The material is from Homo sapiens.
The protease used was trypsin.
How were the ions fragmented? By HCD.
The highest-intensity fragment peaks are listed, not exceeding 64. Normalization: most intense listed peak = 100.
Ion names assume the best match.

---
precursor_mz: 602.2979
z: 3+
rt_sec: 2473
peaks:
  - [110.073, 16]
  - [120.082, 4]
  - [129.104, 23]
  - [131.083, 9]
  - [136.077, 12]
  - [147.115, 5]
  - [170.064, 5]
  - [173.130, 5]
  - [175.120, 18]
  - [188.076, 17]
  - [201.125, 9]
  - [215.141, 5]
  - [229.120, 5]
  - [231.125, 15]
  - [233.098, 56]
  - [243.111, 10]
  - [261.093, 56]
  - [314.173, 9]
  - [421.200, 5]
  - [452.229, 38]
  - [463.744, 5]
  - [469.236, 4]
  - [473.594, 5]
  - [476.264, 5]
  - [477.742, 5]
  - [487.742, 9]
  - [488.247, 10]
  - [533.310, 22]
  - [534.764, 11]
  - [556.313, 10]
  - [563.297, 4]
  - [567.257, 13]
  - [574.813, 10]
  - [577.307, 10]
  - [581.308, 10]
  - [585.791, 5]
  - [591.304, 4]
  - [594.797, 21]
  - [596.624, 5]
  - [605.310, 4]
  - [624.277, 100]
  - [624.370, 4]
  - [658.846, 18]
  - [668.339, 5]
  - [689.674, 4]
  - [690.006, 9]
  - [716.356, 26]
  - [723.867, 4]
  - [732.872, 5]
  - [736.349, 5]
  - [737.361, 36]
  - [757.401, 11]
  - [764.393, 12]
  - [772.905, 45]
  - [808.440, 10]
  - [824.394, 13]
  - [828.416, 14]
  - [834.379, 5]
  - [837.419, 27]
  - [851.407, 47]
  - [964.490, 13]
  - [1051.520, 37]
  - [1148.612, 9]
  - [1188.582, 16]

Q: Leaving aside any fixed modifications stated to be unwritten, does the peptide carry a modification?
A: Nope.

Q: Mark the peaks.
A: 110.073: H immonium, 136.077: Y immonium, 173.130: int SL-CO, 175.120: y1, 201.125: int SL, 229.120: int ID, 233.098: a2, 261.093: b2, 421.200: b7++, 452.229: y3, 477.742: b8++, 534.764: b9++, 567.257: y4, 585.791: y10-H2O++, 591.304: b10++, 594.797: y10++, 596.624: p-NH3+++, 624.277: y5, 658.846: y11++, 716.356: y12++, 736.349: b6-H2O, 737.361: y6, 764.393: y13-NH3++, 772.905: y13++, 828.416: y14-H2O++, 834.379: y7-NH3, 837.419: y14++, 851.407: y7, 964.490: y8, 1051.520: y9, 1188.582: y10

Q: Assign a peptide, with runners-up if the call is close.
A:
1. MEIDKHSLNIGDYNR | high

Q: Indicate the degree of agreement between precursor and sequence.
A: The m/z should be 602.2931 in theory, so the error is +8.0 ppm.

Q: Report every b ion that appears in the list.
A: b2, b7, b8, b9 and b10.

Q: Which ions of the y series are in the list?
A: y1, y3, y4, y5, y6, y7, y8, y9, y10, y11, y12, y13 and y14.

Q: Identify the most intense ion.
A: That's y5 at m/z 624.277, in other words the last 5 residues (GDYNR), charge 1+.